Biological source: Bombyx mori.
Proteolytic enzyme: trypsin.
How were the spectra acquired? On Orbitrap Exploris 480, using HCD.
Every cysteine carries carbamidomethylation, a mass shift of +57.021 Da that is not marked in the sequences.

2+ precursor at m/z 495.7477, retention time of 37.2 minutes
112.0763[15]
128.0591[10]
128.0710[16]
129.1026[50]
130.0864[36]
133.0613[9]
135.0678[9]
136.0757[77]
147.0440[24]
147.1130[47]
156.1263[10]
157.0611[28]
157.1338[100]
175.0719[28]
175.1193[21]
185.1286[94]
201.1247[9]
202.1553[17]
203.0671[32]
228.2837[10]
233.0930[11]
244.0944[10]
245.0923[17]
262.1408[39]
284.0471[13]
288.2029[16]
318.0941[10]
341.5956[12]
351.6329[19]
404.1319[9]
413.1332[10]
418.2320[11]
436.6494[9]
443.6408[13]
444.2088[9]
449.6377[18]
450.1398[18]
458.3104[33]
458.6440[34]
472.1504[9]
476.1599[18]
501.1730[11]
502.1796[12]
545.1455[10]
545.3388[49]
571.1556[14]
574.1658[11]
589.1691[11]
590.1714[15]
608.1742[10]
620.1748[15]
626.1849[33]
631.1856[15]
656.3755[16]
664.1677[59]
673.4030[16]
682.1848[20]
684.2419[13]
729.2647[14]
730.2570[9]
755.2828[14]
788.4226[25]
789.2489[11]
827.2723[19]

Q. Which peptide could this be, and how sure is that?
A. SDDQSGIIR [99%]

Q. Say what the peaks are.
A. 175.1193 is y1, 288.2029 is y2, 458.3104 is y4, 545.3388 is y5, 673.4030 is y6, 788.4226 is y7, 203.0671 is b2, 318.0941 is b3, 656.3755 is y6-NH3, 175.0719 is a2

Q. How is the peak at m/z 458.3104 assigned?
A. The signal at m/z 458.3104 is annotated y4: the last 4 residues (GIIR), charge 1+.

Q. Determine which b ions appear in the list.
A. b2 and b3.

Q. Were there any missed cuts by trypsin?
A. The peptide contains none.

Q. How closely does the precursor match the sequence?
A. A theoretical m/z of 495.7462 puts the error at +3.1 ppm.